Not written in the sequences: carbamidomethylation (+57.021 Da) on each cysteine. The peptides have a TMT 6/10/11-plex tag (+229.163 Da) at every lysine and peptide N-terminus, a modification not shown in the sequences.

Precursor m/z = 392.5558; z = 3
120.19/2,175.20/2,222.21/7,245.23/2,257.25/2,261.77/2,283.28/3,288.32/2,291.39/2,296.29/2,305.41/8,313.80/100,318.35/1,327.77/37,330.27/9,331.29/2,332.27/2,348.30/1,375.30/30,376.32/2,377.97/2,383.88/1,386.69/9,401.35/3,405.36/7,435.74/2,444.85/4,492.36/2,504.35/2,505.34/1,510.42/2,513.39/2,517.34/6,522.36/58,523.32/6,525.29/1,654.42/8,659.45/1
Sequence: TWHFSIR [99%]
Modified residues: only the fixed ones
Molecular formula: C53[13C]4H83N14[15N]O12
Calculated mass: 1174.6450 Da
Precursor mass error: +0.5 ppm
Cleavages seen: 5 of 6
Protein match: LIM domain-binding protein 1 (LDB1, Q86U70)
Residues the ladder does not order: T1-W2
Labelled peaks:
120.19/2 (immonium F),175.20/2 (y1),222.21/7 (none),245.23/2 (none),257.25/2 (none),261.77/2 (none),283.28/3 (none),288.32/2 (y2),291.39/2 (none),296.29/2 (none),305.41/8 (none),313.80/100 (none),318.35/1 (none),327.77/37 (b3 2+),330.27/9 (y5 2+),331.29/2 (none),332.27/2 (none),348.30/1 (none),375.30/30 (y3),376.32/2 (y3 isotope),377.97/2 (none),383.88/1 (none),386.69/9 (prec-H2O 3+),401.35/3 (b4 2+),405.36/7 (none),435.74/2 (b5-H2O 2+),444.85/4 (b5 2+),492.36/2 (none),504.35/2 (y4-H2O),505.34/1 (none),510.42/2 (none),513.39/2 (none),517.34/6 (b2),522.36/58 (y4),523.32/6 (y4 isotope),525.29/1 (none),654.42/8 (b3),659.45/1 (y5)

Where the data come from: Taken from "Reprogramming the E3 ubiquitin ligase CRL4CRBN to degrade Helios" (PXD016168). The sample comes from Homo sapiens. Sample details: run type: fraction series; strain: Jurkat; material: cells; health: T-cell acute lymphoblastic leukemia cell line; time: 4 hours; tmt channels: vehicle (DMSO) x3, ALV1 1 µM, ALV2 1 µM; fraction: 21. Protease for the digest: trypsin. Instrument and fragmentation method: Orbitrap Fusion Lumos, CID. Fragments were measured at unit resolution, so match them within 0.5 m/z.